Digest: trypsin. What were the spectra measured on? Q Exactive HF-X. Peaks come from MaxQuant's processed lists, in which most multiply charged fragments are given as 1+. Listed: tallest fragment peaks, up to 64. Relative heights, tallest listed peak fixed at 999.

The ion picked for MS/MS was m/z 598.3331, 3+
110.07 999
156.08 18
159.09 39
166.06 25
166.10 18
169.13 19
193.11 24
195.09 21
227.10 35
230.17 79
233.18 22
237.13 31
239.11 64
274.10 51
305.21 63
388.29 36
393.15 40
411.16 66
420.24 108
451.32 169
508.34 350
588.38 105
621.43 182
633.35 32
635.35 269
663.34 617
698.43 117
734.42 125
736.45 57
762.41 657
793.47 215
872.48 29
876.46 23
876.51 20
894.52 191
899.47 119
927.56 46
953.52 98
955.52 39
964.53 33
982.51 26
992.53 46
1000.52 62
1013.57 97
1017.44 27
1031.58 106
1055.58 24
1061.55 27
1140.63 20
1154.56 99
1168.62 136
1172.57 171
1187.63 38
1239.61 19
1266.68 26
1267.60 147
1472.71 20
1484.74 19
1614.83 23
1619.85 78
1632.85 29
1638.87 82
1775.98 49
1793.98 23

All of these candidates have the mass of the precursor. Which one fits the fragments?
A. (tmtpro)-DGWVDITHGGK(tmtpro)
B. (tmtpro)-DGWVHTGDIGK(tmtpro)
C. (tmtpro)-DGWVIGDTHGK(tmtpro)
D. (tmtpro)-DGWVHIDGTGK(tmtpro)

B: (tmtpro)-DGWVHTGDIGK(tmtpro). Matched b and y ions by option: 6 for A, 13 for B, 6 for C and 8 for D.

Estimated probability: 99%
Ion assignments:
- 451.32: y1
- 508.34: y2
- 621.43: y3
- 736.45: y4
- 793.47: y5
- 894.52: y6
- 1031.58: y7
- 420.24: b1
- 663.34: b3
- 762.41: b4
- 899.47: b5
- 1000.52: b6
- 1172.57: b8
- 876.51: y6-H2O
- 1013.57: y7-H2O
- 982.51: b6-H2O
- 1154.56: b8-H2O
- 635.35: a3
- 734.42: a4
- 237.13: int. VH
- 239.11: int. HT
- 274.10: int. TGD
- 411.16: int. HTGD
- 110.07: imm(H)
- 159.09: imm(W)
- 305.21: cleaved tag